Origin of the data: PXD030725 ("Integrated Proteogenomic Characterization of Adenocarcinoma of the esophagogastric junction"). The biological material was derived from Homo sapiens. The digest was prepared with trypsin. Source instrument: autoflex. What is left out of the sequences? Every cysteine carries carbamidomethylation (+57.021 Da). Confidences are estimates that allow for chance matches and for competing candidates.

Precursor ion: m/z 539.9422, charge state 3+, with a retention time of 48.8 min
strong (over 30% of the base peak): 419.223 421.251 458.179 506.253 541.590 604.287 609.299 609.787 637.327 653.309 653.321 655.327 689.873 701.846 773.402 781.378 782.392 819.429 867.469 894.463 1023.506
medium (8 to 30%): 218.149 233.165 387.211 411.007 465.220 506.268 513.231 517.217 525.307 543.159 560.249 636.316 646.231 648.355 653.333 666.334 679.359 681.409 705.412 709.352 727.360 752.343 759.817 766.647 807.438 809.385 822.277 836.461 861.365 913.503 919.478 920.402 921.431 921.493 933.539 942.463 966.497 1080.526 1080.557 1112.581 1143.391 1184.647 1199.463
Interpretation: SLSLHGIEGAFSGSGAK
Conf.: firm, 99%
PTMs: none; Molecular formula: C70H112N20O24; Calculated monoisotopic mass: 1616.8158 Da; Mass error: -6.8 ppm; Bond coverage: 10 of 16; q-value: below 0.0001; Organism: Homo sapiens; Residues the ladder does not order: S1-L2, S3-L4, I7-E8, G13-G15, A16-K17
Labelled peaks: y_2 = 218.149, y_5 = 419.223, y_6 = 506.253, y_7 = 653.321, y_9 = 781.378, y_11 = 1023.506, y_12 = 1080.526, y_13²⁺ = 609.299, y_15²⁺ = 709.352, b_9 = 894.463, b_8-H2O = 819.429, b_16-H2O²⁺ = 727.360, LHGI internal = 421.251